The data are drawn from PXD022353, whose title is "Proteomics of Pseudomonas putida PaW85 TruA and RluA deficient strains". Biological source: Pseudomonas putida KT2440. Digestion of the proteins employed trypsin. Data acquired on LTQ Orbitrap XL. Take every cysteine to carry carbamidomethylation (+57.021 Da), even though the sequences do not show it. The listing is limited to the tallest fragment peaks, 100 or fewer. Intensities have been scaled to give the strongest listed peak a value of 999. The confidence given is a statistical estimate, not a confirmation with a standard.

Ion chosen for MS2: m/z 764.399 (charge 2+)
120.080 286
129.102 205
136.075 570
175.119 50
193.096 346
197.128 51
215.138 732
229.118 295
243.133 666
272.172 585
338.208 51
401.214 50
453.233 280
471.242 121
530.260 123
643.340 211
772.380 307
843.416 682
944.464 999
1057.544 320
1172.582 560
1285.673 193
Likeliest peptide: ELLDLTAEIEEPR
Estimated confidence: 0.99
Elemental formula: C66H110N16O25; Monoisotopic mass: 1526.7828 Da; Matched intensity: 81%; Backbone bonds with an ion: 11 of 12; Measured neutral mass: 1526.783 Da
Identified fragments:
- 944.464: y8
- 215.138: a2
- 843.416: y7
- 243.133: b2
- 272.172: y2
- 1172.582: y10
- 1057.544: y9
- 772.380: y6
- 229.118: internal-LD
- 453.233: b4-H2O
- 643.340: y5
- 1285.673: y11
- 530.260: y4
- 471.242: b4
- 338.208: b3-H2O
- 175.119: y1
- 401.214: y3